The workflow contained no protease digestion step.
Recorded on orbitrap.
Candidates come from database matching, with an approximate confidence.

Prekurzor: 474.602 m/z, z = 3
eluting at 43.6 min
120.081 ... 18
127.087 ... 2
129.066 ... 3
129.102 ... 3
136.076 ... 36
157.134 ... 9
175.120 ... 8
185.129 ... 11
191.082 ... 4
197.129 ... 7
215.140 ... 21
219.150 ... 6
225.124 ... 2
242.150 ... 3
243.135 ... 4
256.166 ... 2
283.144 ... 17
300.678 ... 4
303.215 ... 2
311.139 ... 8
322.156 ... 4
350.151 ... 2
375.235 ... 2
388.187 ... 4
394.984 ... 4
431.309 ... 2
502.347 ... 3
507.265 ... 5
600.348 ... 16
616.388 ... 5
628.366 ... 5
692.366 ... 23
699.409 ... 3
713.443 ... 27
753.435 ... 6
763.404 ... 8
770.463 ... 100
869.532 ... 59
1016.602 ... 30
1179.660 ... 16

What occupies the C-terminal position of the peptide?
R, arginine.

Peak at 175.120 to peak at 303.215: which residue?
The interval measures 128.095 and matches lysine (K), residue mass 128.095.

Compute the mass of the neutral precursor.
Result 1420.784 Da; calc: (m/z − 1.00728) × 3.

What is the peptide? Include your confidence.
EIYFVGPNAKKR - 99%

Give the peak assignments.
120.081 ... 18 immonium F
127.087 ... 2 ?
129.066 ... 3 ?
129.102 ... 3 ?
136.076 ... 36 immonium Y
157.134 ... 9 ?
175.120 ... 8 y1
185.129 ... 11 ?
191.082 ... 4 ?
197.129 ... 7 ?
215.140 ... 21 a2
219.150 ... 6 ?
225.124 ... 2 b2-H2O
242.150 ... 3 ?
243.135 ... 4 b2
256.166 ... 2 ?
283.144 ... 17 internal YF-CO
300.678 ... 4 ?
303.215 ... 2 y2
311.139 ... 8 internal YF
322.156 ... 4 ?
350.151 ... 2 ?
375.235 ... 2 ?
388.187 ... 4 b3-H2O
394.984 ... 4 ?
431.309 ... 2 y3
502.347 ... 3 y4
507.265 ... 5 ?
600.348 ... 16 ?
616.388 ... 5 y5
628.366 ... 5 ?
692.366 ... 23 ?
699.409 ... 3 ?
713.443 ... 27 y6
753.435 ... 6 y7-NH3
763.404 ... 8 ?
770.463 ... 100 y7
869.532 ... 59 y8
1016.602 ... 30 y9
1179.660 ... 16 y10

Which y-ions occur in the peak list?
y1, y2, y3, y4, y5, y6, y7, y8, y9 and y10.